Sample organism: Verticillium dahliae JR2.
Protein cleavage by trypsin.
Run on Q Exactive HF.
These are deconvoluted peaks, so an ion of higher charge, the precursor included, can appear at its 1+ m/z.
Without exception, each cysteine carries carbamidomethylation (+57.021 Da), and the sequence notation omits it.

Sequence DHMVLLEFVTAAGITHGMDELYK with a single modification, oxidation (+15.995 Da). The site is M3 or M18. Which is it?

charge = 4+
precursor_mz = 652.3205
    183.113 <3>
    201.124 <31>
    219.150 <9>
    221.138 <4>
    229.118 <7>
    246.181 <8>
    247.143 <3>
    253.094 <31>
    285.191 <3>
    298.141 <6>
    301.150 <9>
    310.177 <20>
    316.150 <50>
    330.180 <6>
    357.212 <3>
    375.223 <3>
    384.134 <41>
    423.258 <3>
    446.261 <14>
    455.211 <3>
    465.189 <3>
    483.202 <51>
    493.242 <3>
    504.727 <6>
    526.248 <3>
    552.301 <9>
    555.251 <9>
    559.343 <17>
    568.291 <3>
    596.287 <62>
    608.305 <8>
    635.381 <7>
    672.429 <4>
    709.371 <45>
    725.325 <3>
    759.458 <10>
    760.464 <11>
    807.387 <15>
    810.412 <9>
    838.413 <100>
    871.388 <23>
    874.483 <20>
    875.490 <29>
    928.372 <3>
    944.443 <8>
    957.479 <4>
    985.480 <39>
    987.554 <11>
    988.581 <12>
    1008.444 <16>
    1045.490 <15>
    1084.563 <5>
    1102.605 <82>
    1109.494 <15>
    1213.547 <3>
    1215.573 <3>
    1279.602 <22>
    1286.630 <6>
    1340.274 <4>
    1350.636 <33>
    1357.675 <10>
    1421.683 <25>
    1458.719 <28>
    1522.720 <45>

With the modification on M18 there is a fit to b4 at 483.202, b5 at 596.287 and b7 at 838.413; with it on M3 there is not. Assigned site M18: DHMVLLEFVTAAGITHGM(ox)DELYK.

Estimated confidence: 99%
Identified fragments:
183.11 → int(VT-H2O)
201.12 → int(VT)
219.15 → int(FV-CO)
247.14 → int(FV)
253.09 → b2
301.15 → int(TAAG)
310.18 → y2
384.13 → b3
423.26 → y3
455.21 → a4
465.19 → b4-H2O
483.20 → b4
493.24 → b8(2+)
504.73 → y8(2+)
552.30 → y4
555.25 → y9(2+)
568.29 → a5
596.29 → b5
709.37 → b6
807.39 → y7-CH4SO
838.41 → b7
871.39 → y7
944.44 → y8-CH4SO
985.48 → b8
1008.44 → y8
1045.49 → y9-CH4SO
1109.49 → y9
1279.60 → y11
1350.64 → y12
1357.68 → y13-CH4SO
1421.68 → y13
1458.72 → y14-CH4SO
1522.72 → y14